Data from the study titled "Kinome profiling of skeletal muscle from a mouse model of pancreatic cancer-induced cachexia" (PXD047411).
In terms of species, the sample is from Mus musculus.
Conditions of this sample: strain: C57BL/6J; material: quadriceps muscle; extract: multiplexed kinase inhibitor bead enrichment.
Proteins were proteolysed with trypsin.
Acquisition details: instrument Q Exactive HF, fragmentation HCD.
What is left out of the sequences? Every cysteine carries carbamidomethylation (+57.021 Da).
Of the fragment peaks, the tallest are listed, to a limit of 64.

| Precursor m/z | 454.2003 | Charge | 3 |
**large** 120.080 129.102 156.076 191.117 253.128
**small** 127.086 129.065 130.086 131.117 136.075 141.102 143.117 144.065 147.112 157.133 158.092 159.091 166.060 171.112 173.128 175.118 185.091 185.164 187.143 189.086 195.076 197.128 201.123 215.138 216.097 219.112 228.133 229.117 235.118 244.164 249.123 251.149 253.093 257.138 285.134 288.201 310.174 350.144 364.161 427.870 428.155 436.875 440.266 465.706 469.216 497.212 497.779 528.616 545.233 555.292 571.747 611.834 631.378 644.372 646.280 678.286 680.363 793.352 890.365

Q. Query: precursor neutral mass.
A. 1359.579 Da; that is (m/z − 1.00728) times 3.

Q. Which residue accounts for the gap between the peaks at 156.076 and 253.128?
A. For a gap of 97.052, the match is proline (P), with residue mass 97.053.

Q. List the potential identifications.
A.
- AFPDHFTYEPH (prob. 0.99)

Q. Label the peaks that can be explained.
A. 120.080 imm. F | 136.075 imm. Y | 156.076 y1 | 191.117 a2 | 219.112 b2 | 235.118 y2-H2O | 249.123 internal-FT | 253.093 internal-DH | 253.128 y2 | 257.138 internal-HF-CO | 285.134 internal-HF | 350.144 internal-PDH | 364.161 y3-H2O | 465.706 y7++ | 497.212 internal-FPDH | 545.233 y4 | 571.747 y9++ | 646.280 y5 | 793.352 y6

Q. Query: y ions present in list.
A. y1, y2, y4, y5, y6, y7 and y9.

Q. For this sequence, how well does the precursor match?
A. m/z calculated: 454.2034. Resulting error: -6.8 ppm.